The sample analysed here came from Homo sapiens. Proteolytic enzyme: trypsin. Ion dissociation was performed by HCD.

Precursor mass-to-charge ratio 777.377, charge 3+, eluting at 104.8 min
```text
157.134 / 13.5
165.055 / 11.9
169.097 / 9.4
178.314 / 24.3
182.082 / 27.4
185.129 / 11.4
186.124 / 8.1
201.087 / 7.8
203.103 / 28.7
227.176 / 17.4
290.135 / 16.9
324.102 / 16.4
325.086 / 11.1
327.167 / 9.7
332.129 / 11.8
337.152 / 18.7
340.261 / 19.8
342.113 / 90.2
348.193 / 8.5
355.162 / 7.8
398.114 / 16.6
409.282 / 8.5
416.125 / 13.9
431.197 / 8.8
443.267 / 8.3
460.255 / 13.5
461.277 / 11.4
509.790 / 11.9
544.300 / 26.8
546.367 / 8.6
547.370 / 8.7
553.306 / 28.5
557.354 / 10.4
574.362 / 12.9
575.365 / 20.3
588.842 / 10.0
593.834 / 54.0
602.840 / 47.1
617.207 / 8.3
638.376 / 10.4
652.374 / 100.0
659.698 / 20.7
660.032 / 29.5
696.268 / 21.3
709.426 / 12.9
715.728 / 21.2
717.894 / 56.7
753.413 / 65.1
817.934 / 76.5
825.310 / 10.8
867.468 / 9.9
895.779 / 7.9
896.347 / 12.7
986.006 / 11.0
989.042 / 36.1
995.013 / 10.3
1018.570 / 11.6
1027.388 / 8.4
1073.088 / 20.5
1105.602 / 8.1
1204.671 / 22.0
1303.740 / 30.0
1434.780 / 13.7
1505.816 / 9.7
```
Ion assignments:
  182.082 y1
  342.113 y2
  185.129 b2
  544.300 b11 2+
  593.834 b12 2+
  995.013 b20 2+
  324.102 y2-H2O
  696.268 y6-H2O
  825.310 y7-H2O
  896.347 y8-H2O
  1027.388 y9-H2O
  986.006 b20-H2O 2+
  157.134 a2
  332.129 internal MAE
  431.197 internal VMAE
Peptide call: LAGKPTHVN(-17.03)VSVVMAEVDGTC(+57.02)Y, probability 35%